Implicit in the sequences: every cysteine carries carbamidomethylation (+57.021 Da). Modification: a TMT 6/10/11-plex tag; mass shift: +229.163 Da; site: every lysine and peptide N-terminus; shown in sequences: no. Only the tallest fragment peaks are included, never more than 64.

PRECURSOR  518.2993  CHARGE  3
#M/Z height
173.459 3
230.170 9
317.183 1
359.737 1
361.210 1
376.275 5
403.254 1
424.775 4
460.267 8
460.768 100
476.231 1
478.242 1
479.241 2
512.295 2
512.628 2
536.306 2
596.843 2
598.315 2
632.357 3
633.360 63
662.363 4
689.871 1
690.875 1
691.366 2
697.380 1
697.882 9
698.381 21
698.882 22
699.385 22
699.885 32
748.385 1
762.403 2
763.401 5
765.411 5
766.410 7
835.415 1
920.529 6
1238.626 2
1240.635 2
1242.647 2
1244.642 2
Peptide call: MKSDPCK
Match confidence: 0.99
Calculated mass: 1551.8722 Da
Matched intensity: 54%
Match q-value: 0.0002
Protein match: A-kinase anchor protein 4 (AKAP4, Q5JQC9)
Organism: Homo sapiens
Precursor neutral mass: 1551.876 Da
Residues the ladder does not order: none
Fragment ions: 376.275 is y1; 536.306 is y2; 633.360 is y3; 317.183 is y3 2+; 748.385 is y4; 835.415 is y5; 596.843 is y6 2+; 361.210 is b1; 359.737 is b2 2+; 403.254 is b3 2+; 920.529 is b4; 460.768 is b4 2+; 512.295 is p-H2O 3+; 230.170 is whole tag; 512.628 is p-H2O 3+ iso1

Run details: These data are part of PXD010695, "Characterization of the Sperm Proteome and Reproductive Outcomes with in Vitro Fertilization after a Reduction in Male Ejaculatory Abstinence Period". The sample was taken from Homo sapiens. Conditions of this sample: material: sperm from semen; clinical group: normal. Digested with trypsin. Mass spectrometer Orbitrap Fusion, fragmentation HCD.